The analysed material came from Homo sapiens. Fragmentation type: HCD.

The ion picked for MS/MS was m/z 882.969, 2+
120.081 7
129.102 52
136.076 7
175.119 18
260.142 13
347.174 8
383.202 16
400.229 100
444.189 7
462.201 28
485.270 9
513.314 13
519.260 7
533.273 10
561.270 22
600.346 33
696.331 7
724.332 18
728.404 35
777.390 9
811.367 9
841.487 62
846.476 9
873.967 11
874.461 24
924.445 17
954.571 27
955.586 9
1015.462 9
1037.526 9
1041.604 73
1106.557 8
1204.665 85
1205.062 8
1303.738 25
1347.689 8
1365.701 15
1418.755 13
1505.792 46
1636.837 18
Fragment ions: 136.076: immonium Y | 175.119: y1 | 260.142: b2 | 347.174: b3 | 383.202: y3-17 | 400.229: y3 | 444.189: b4-18 | 462.201: b4 | 513.314: y4 | 533.273: a5 | 561.270: b5 | 600.346: y5 | 724.332: b6 | 728.404: y6 | 811.367: b7 | 841.487: y7 | 873.967: precursor-18(2+) | 874.461: precursor-17(2+) | 924.445: b8 | 954.571: y8 | 1037.526: b9 | 1041.604: y9 | 1204.665: y10 | 1303.738: y11 | 1347.689: b12-18 | 1365.701: b12 | 1418.755: y12 | 1505.792: y13 | 1636.837: y14
Best candidate: KMSDVYSILQSIPQR
Certainty: 99%
Molecular formula: C77H129N21O24S
Share of listed intensity explained: 85%
Protein: Exostosin-2 (EXT2, Q93063)
Location: 369-383
Taxon: Homo sapiens
Measured neutral mass: 1763.923 Da
Order taken from the database: P13-Q14